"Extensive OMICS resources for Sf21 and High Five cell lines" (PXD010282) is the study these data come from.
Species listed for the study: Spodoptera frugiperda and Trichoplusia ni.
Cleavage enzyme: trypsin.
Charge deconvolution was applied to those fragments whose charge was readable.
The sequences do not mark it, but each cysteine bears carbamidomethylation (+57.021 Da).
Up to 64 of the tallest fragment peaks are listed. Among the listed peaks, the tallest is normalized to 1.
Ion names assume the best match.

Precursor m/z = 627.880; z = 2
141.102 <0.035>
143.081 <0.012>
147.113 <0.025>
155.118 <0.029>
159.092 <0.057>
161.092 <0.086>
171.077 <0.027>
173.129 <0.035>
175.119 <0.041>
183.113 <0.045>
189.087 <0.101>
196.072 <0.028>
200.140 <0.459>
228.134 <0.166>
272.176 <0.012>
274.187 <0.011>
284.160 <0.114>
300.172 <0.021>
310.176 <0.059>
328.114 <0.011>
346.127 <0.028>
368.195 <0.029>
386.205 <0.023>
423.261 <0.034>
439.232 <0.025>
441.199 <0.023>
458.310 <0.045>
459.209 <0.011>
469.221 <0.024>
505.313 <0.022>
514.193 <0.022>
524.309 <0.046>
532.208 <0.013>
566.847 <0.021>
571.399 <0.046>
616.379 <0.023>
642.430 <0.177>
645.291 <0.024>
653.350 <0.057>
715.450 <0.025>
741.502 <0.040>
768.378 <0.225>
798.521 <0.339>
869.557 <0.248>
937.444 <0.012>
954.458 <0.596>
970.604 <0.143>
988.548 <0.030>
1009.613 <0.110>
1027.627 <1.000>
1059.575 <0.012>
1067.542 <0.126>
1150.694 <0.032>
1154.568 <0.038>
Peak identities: y1 175.119, a2 200.140, b2 228.134, y2 274.187, b4-H2O 368.195, b4 386.205, b5-H2O 439.232, y4 458.310, y11-H2O 2+ 505.313, y5 571.399, y6 642.430, y7 741.502, y8 798.521, y9 869.557, y10 970.604, y11-H2O 1009.613, y11 1027.627
Candidate peptides:
  NIGTAGVALAIVR: very strong, 99%
Calculated mass: 1253.7456 Da; Stretches of unproven order: N1-I2, A10-I11